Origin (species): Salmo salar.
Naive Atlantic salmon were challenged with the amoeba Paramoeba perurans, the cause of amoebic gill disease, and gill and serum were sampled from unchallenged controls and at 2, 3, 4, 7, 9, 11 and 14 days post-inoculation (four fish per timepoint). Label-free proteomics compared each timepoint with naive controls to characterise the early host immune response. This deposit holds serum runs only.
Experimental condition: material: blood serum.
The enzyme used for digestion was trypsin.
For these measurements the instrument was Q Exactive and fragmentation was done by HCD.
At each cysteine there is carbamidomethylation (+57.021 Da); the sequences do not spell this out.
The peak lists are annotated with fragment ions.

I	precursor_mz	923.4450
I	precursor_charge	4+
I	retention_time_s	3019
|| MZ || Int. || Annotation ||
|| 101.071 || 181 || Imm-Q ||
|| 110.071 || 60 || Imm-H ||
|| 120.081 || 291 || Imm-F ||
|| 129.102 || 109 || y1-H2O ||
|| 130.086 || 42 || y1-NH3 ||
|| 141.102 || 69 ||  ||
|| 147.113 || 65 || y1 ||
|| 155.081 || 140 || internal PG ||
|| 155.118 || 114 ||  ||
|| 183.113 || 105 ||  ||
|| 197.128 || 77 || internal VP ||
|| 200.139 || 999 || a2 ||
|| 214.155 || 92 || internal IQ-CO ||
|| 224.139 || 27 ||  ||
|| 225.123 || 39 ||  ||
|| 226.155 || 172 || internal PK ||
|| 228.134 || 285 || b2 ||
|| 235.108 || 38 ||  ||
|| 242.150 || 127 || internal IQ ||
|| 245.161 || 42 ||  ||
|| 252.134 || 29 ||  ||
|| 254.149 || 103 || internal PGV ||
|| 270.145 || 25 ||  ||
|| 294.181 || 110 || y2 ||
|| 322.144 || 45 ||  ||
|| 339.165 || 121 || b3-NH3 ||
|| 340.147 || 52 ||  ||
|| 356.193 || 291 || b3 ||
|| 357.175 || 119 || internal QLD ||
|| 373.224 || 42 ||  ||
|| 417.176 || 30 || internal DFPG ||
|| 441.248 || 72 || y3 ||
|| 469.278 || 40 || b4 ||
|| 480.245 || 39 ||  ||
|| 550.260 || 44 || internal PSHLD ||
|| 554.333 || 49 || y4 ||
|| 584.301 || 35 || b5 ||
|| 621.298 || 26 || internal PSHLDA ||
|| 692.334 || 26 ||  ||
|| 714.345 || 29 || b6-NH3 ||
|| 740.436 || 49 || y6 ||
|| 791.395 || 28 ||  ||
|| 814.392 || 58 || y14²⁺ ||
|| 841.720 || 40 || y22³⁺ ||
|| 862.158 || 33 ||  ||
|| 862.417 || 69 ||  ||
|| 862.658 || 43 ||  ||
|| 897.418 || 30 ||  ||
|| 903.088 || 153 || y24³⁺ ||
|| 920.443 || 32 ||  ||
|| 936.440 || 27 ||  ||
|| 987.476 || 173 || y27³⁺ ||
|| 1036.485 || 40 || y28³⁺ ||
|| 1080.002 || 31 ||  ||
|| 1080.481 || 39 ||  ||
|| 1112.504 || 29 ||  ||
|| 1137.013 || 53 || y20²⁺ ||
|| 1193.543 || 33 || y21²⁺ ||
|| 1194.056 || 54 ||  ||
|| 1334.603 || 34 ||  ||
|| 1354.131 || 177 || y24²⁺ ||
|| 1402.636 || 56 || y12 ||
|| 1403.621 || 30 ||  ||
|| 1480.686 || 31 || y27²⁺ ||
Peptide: NIQLDFPGVPSHLDAAVECPKGECNSDSVLFFK
Reliability: 0.99
Mods: only the fixed ones; Molecular formula: C163H248N42O52S2; Monoisotopic mass: 3689.7494 Da; Precursor mass error: +0.4 ppm; Intensity explained: 80%; Protein match: Hemopexin (hpxb, A0A1S3MVQ2); Residues: 140-172; Neutral mass: 3689.751 Da; Residues whose order the peaks leave open: N1-I2, P7-V9, P10-S11, D14-C19, P20-K21, G22-D27, S28-V29